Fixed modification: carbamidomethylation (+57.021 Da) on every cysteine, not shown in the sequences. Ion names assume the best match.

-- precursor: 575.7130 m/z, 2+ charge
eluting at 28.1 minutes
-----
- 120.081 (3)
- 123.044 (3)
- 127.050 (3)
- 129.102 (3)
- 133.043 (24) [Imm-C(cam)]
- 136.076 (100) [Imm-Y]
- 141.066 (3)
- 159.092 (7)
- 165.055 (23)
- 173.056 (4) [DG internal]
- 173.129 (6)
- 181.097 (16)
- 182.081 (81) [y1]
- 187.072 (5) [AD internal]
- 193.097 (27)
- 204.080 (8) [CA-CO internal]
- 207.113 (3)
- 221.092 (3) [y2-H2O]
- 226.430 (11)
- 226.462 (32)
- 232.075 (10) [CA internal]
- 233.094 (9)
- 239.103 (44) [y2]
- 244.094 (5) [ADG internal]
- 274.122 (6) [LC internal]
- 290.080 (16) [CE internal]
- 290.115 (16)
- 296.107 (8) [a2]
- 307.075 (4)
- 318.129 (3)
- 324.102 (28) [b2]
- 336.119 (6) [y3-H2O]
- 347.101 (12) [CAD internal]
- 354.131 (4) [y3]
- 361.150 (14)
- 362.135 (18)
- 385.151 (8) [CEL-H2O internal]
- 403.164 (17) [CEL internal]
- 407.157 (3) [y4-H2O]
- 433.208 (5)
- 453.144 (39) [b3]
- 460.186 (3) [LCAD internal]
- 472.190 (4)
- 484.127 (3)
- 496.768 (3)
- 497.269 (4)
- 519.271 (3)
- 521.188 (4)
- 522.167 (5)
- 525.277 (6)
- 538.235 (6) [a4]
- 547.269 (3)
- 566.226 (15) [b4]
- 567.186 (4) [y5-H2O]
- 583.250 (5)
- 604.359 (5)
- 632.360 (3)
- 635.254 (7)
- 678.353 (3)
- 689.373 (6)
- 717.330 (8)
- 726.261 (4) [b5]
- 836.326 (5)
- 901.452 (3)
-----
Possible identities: {"YCELCADGY": 0.99}
Mods: only the fixed ones | Formula: C48H67N11O18S2 | Monoisotopic mass: 1149.4107 Da | Explained intensity: 61% | Bonds covered: 7 of 8 | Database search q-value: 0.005 | Organism: Homo sapiens | Measured neutral mass: 1149.411 Da | Specificity: one end was not made by the enzyme | Order taken from the database: Y1-C2

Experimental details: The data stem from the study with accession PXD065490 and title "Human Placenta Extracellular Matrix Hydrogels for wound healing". Organism(s): Homo sapiens. Sample conditions: material: decellularized placental extracellular matrix. Protein digestion was performed with trypsin. The instrument in this experiment was Orbitrap Exploris 480.